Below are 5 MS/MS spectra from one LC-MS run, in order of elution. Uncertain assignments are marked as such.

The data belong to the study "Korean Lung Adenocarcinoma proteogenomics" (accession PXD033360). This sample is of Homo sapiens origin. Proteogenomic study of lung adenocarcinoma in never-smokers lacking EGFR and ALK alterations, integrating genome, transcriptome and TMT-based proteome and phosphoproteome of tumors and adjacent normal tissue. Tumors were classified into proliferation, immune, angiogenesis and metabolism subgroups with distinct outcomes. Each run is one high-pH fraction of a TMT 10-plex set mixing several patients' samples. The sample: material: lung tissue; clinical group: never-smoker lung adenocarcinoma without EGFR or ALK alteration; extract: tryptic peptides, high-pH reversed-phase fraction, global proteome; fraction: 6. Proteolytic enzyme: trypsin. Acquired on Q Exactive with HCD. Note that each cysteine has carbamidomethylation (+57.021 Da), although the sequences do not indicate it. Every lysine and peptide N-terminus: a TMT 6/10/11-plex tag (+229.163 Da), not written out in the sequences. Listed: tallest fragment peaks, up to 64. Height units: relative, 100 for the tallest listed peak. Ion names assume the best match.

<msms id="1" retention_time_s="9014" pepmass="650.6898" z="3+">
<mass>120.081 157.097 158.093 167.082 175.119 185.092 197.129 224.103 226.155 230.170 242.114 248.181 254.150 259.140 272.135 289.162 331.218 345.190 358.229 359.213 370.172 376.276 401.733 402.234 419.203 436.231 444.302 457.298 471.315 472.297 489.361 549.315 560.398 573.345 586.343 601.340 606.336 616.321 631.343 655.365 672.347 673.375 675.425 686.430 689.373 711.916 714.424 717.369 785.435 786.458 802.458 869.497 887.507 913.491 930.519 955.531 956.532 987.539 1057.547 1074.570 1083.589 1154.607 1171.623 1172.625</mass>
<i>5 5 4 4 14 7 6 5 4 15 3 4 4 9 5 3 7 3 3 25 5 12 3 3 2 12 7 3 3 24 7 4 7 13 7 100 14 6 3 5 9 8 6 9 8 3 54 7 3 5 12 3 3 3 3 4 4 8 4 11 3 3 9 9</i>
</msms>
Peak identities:
376.276	y1
489.361	y2
560.398	y3
675.425	y4
359.213	b1
586.343	b3
673.375	b4
786.458	b5
887.507	b6
655.365	b4-18
869.497	b6-18
331.218	a1
230.170	cleaved tag
Top candidate: Q(+0.98)VQSLTCEVDALK
Conf.: toss-up
Competing matches: QVQ(+0.98)SLTCEVDALK (toss-up)
From protein: Vimentin (VIM, P08670)
Neutral mass: 1949.048 Da
Another precursor seems to contribute: EIELPSGQLM(+15.99)GLFNR (3+, m/z 650.35): y1 175.119, y2 289.162, y3 436.231, b2 472.297, y4 549.315, b3 601.340, y5 606.336, b4 714.424, b7 955.531, b8 1083.589

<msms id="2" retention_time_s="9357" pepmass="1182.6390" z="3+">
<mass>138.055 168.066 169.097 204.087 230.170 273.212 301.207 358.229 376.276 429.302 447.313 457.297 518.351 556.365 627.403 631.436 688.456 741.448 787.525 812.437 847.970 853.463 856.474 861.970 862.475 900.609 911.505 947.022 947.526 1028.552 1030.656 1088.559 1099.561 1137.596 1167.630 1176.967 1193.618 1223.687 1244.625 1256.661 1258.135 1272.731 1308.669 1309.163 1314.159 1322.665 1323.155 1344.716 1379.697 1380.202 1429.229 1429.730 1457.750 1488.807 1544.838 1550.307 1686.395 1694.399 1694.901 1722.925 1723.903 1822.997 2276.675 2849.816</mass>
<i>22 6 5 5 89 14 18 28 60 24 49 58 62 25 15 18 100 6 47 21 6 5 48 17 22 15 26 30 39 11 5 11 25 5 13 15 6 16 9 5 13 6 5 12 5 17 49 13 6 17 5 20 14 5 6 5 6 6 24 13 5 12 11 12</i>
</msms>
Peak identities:
376.276	y1
447.313	y2
518.351	y3
631.436	y4
688.456	y5
787.525	y6
900.609	y7
1723.903	y14
301.207	b1
358.229	b2
457.297	b3
556.365	b4
627.403	b5
741.448	b6
856.474	b7
1099.561	b10
812.437	b15^2+
1722.925	b16
861.970	b16^2+
911.505	b17^2+
947.022	b18^2+
1028.552	b19^2+
1323.155	b24^2+
1379.697	b25^2+
1429.229	b26^2+
1457.750	b27^2+
853.463	b16-17^2+
273.212	a1
429.302	a3
169.097	internal PA
230.170	cleaved tag
862.475	b16^2+ isotope
947.526	b18^2+ isotope
1380.202	b25^2+ isotope
1429.730	b26^2+ isotope
Top candidate: AGVVANDAGDRVTPAVVAYSEN(+0.98)EEIVGLAAK selected as M+1
Conf.: toss-up
Competing matches: AGVVANDAGDRVTPAVVAYSENEEIVGLAAK selected as M+2 (toss-up)
From protein: Heat shock 70 kDa protein 14 (HSPA14, Q0VDF9)
Neutral mass: 3544.895 Da (M+1 peak)

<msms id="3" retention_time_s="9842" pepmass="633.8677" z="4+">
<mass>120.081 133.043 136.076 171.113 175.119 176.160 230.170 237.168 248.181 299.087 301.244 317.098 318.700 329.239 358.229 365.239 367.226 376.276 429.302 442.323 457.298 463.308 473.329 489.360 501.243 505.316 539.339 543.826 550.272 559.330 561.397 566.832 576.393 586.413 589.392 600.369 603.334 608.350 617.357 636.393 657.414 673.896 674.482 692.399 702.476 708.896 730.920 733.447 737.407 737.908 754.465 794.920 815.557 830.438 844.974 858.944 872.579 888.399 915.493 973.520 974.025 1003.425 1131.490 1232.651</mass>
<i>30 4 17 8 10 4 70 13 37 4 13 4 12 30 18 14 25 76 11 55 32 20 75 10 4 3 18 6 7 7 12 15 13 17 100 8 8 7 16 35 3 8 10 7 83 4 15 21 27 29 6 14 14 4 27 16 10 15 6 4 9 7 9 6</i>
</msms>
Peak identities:
376.276	y1
473.329	y2
237.168	y2^2+
586.413	y3
543.826	y7^2+
600.369	y8^2+
708.896	y10^2+
737.407	y11^2+
794.920	y12^2+
830.438	y13^2+
858.944	y14^2+
915.493	y15^2+
329.239	b1
442.323	b2
589.392	b3
702.476	b4
815.557	b5
872.579	b6
973.520	b16^2+
301.244	a1
561.397	a3
674.482	a4
171.113	internal LG
501.243	internal TRQD
120.081	imm. F
133.043	imm. C(cam)
230.170	cleaved tag
737.908	y11^2+ isotope
974.025	b16^2+ isotope
Top candidate: VLFLLGADGGCITRQDLPK selected as M+1
Conf.: near certain
Competing matches: none
Calculated mass: 2530.4347 Da
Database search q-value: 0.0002
From protein: NADH-ubiquinone oxidoreductase 75 kDa subunit, mitochondrial (NDUFS1, P28331)
Neutral mass: 2531.442 Da (M+1 peak)

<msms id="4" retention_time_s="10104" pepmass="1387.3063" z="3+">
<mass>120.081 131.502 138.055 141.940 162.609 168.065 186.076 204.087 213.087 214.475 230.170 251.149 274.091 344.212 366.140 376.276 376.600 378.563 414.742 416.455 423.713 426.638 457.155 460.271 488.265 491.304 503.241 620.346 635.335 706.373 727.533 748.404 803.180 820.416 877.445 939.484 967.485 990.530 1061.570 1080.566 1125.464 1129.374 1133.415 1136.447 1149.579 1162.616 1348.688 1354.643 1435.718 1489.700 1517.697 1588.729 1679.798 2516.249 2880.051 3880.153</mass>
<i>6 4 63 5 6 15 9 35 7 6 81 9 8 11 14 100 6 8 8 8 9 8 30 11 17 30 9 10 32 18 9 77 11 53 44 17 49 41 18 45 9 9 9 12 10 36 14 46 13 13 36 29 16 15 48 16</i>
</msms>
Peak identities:
376.276	y1
491.304	y2
620.346	y3
748.404	y5
877.445	y6
990.530	y7
1061.570	y8
1162.616	y9
1348.688	y10
1435.718	y11
1679.798	y13
344.212	b1
488.265	b3
635.335	b4
706.373	b5
820.416	b6
967.485	b7
1080.566	b8
1354.643	b10
1517.697	b11
1588.729	b12
460.271	a3
939.484	a7
213.087	internal PD
251.149	internal HL
457.155	internal PDED
120.081	imm. F
230.170	cleaved tag
Top candidate: NGSFANFLCNYAPDEDQGHLEDSWTALEGAEDK selected as M+1
Conf.: near certain
Competing matches: none
Calculated mass: 4157.8955 Da
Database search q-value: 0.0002
From protein: ATP-binding cassette sub-family C member 3 (ABCC3, O15438)
Neutral mass: 4158.897 Da (M+1 peak)

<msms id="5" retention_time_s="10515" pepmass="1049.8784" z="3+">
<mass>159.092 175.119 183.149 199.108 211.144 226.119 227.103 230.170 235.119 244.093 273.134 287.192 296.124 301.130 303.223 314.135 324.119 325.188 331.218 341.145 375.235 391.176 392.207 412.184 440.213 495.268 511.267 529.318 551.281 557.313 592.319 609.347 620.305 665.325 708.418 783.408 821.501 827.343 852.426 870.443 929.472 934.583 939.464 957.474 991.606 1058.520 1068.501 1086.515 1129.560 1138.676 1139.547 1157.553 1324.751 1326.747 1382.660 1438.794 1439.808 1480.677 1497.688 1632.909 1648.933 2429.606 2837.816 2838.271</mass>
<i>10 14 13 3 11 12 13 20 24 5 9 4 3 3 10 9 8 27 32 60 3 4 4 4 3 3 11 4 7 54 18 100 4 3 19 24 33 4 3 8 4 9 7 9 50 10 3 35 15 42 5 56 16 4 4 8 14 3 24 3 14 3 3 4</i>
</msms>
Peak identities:
175.119	y1
375.235	y3
609.347	y5
708.418	y6
821.501	y7
934.583	y8
991.606	y9
1138.676	y10
1324.751	y11
1438.794	y12
1648.933	y14
331.218	b1
557.313	b3
783.408	b5
870.443	b6
957.474	b7
1086.515	b8
1157.553	b9
1382.660	b11
1497.688	b12
495.268	y4-17
592.319	y5-17
852.426	b6-18
939.464	b7-18
1068.501	b8-18
1139.547	b9-18
1480.677	b12-17
303.223	a1
529.318	a3
929.472	a7
1058.520	a8
1129.560	a9
183.149	internal PL-28
199.108	internal PE-28
211.144	internal PL
226.119	internal PQ
227.103	internal PE
235.119	internal PH
244.093	internal QD
273.134	internal NW-28
296.124	internal PES-18
301.130	internal NW
314.135	internal PES
325.188	internal PLN
341.145	internal PQD
391.176	internal WFG
412.184	internal APQD
440.213	internal DPLN
511.267	internal PLNW
551.281	internal PQDPL
665.325	internal PQDPLN
159.092	imm. W
230.170	cleaved tag
1439.808	y12 isotope
Top candidate: TPEPESSEAPQDPLNWFGILVPHSLR selected as M+2
Conf.: near certain
Competing matches: none
Calculated mass: 3144.6083 Da
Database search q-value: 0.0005
From protein: Vacuolar ATPase assembly protein VMA22 (VMA22, Q96NT0)
Neutral mass: 3146.613 Da (M+2 peak)